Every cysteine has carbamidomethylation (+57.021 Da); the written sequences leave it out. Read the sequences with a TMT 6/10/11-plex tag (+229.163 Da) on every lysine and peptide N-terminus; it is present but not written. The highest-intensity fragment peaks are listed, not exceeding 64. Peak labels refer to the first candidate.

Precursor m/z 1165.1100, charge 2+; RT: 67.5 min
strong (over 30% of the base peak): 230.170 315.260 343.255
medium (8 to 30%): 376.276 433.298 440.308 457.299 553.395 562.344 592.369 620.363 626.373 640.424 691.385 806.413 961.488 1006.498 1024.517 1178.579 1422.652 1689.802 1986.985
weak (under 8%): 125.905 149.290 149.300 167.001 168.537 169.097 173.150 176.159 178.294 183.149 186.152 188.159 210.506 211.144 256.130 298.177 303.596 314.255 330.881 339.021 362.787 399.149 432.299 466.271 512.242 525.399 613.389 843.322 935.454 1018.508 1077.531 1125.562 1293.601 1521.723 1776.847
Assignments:
y(1) +K 376.276
y(2) +G 433.298
y(3) +E 562.344
y(4) +E 691.385
y(5) +D 806.413
y(6) +E 935.454
y(7) +A 1006.498
y(8) +A 1077.531
y(9) +T 1178.579
y(10) +D 1293.601
y(11) +E 1422.652
y(12) +V 1521.723
y(14) +PA 1689.802
y(15) +S 1776.847
y(17) +PI 1986.985
b(1) +L 343.255
b(2) +P 440.308
b(3) +I 553.395
b(4) +S 640.424
a(1) 315.260
a(3) 525.399
PA internal 169.097
PI-28 internal 183.149
PI internal 211.144
SPA internal 256.130
PIS internal 298.177
PISPA internal 466.271
whole tag 230.170
Candidate sequences:
* LPISPAVEDTAAEDEEGK, firm
Mods: only the fixed ones; Elemental formula: C95[13C]8H167N21[15N]2O37; Error: -2.1 ppm; Share of listed intensity explained: 73%; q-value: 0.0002; Protein: Leukemia inhibitory factor receptor (Lifr, P42703); Observed mass: 2328.205 Da; Stretches of unproven order: P5-A6

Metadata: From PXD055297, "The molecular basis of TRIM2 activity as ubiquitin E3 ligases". Species listed for the study: Homo sapiens and Mus musculus. Sample conditions: method: TMT isobaric labelling, high pH reversed-phase fractionation, nanoLC-MS/MS DDA; fraction: fraction 10. Protease: trypsin. The data were collected using HCD fragmentation.